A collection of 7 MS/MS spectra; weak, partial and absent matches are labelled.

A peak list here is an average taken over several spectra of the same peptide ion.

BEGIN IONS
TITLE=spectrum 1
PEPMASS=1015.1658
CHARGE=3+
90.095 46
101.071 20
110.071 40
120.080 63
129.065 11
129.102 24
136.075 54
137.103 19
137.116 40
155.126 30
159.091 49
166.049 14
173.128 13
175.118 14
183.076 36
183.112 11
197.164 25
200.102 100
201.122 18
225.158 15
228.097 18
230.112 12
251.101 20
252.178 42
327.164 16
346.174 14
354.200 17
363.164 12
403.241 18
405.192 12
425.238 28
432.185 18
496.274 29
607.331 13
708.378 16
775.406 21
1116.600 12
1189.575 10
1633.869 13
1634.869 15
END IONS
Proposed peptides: {"AQYSIAGM(cam)TS(cam)GVVVGTDHAAEAITGFFTK": "long shot, 30%", "AQYSIAGMTS(cam)GVVVGTDH(cam)AAEAITGFFTK": "long shot, 20%", "AQYSIAGMTS(cam)GVVVGTDHAAE(cam)AITGFFTK": "long shot, 5%", "AQYSIAGMTS(cam)GVVVGTD(cam)HAAEAITGFFTK": "long shot, 5%", "something else": "toss-up, 40%"}
Fragment assignments, assuming the first: 101.071 = imm Q | 110.071 = imm H | 120.080 = imm F | 129.102 = y1-H2O | 136.075 = imm Y | 183.076 = b2-NH3 | 200.102 = b2 | 363.164 = b3 | 432.185 = b4-H2O

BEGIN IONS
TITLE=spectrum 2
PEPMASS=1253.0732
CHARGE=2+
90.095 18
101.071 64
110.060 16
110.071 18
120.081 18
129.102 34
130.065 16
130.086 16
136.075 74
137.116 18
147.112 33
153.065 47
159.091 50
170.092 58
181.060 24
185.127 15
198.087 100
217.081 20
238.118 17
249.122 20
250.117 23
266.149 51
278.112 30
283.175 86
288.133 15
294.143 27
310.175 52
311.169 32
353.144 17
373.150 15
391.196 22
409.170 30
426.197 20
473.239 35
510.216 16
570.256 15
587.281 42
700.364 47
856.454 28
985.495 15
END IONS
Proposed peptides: {"M(cam)NIDTDTQWATWEGVLNYYK": "toss-up, 55%", "MNID(cam)TDTQWATWEGVLNYYK": "long shot, 15%", "MNIDTD(cam)TQWATWEGVLNYYK": "long shot, 15%", "something else": "long shot, 15%"}
Fragment assignments, assuming the first: 101.071 = imm Q | 129.102 = y1-H2O | 130.086 = y1-NH3 | 136.075 = imm Y | 147.112 = y1 | 159.091 = imm W | 310.175 = y2 | 373.150 = internal-WEG | 391.196 = internal-LNY | 473.239 = y3 | 570.256 = y4-NH3 | 587.281 = y4 | 700.364 = y5 | 856.454 = y7 | 985.495 = y8

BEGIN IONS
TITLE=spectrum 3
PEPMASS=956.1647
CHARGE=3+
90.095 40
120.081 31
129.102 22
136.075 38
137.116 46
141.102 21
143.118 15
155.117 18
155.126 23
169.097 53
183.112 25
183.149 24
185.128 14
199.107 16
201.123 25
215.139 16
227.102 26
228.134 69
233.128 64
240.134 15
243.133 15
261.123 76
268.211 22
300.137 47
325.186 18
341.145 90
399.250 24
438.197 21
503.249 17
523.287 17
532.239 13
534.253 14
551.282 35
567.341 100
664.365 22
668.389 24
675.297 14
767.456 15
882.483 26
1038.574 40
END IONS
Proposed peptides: {"LNVPEN(deam)PIIPYIEGDGIGVDVTPAMLK(deam)": "toss-up, 45%", "LN(deam)VPENPIIPYIEGDGIGVDVTPAMLK(deam)": "long shot, 10%", "something else": "toss-up, 45%"}
Fragment assignments, assuming the first: 136.075 = imm Y | 228.134 = b2

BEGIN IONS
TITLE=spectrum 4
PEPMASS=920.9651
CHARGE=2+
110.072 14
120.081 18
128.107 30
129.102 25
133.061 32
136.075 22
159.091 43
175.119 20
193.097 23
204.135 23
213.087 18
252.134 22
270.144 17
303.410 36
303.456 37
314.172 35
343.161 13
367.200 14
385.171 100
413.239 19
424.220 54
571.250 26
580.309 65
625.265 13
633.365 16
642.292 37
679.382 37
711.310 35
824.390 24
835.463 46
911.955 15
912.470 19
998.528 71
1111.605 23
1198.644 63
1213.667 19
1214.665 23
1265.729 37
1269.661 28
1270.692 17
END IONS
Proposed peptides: {"(carb)-INDWASIYGVVGVGYGK": "near certain, 99%"}
PTMs: carbamylation on the N-terminus
Fragment assignments: 129.102 = a1 | 136.075 = imm Y | 159.091 = imm W | 204.135 = y2 | 367.200 = y3 | 424.220 = y4 | 580.309 = y6 | 625.265 = b5-H2O | 679.382 = y7 | 835.463 = y9 | 911.955 = prec-H2O++ | 912.470 = prec-NH3++ | 998.528 = y10 | 1111.605 = y11 | 1198.644 = y12 | 1269.661 = y13

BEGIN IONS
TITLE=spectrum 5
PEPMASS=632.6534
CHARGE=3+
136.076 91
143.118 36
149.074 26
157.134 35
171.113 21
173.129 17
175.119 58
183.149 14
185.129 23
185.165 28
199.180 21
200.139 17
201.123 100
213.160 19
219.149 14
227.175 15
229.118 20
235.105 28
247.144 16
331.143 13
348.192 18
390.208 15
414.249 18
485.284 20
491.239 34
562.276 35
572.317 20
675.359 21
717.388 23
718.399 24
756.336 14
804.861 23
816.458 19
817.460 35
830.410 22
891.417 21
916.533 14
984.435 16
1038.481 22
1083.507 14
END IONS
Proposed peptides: {"ADGINPEELL(me)GNSSAAAPR": "very likely, 90%"}
PTMs: methylation on L10
Fragment assignments: 175.119 = y1 | 414.249 = y4 | 485.284 = y5 | 572.317 = y6 | 830.410 = y9

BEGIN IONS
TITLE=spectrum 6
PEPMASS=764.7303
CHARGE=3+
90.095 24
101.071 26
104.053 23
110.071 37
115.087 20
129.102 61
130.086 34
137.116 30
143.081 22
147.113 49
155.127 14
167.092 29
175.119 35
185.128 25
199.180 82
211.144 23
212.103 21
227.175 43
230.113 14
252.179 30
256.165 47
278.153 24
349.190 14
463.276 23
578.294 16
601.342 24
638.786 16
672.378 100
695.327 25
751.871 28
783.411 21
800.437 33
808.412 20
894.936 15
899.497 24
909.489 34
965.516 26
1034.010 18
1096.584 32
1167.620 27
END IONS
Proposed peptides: {"LLASEK(cam)DRHEHELVTQAMK": "long shot, 25%", "LLASEKDRHEH(cam)ELVTQAMK": "long shot, 20%", "LLASEKDRH(cam)EHELVTQAMK": "long shot, 20%", "LLASEKDRHEHE(cam)LVTQAMK": "long shot, 5%", "something else": "long shot, 30%"}
Fragment assignments, assuming the first: 101.071 = imm Q | 104.053 = imm M | 110.071 = imm H | 129.102 = y1-H2O | 130.086 = y1-NH3 | 147.113 = y1 | 199.180 = a2 | 227.175 = b2 | 278.153 = y2 | 349.190 = y3 | 578.294 = y5 | 751.871 = b12++ | 808.412 = b13++

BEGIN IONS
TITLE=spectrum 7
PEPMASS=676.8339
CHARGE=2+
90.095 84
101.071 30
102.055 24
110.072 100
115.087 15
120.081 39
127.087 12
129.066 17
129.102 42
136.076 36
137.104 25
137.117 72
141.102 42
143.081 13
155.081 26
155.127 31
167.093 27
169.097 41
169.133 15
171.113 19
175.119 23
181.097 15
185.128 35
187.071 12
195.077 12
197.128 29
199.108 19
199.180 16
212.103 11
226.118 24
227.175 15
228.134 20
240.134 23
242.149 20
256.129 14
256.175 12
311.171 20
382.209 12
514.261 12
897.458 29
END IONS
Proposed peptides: {"APTGEPAAAAEMTK(+8)": "very likely, 90%"}
PTMs: a heavy SILAC label on K14
Fragment assignments: 102.055 = imm E | 137.117 = y1-H2O | 141.102 = a2 | 155.127 = y1 | 169.097 = b2 | 242.149 = a3 | 256.175 = y2 | 897.458 = y9

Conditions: The sample was taken from Escherichia coli. Precursor fragmentation: HCD.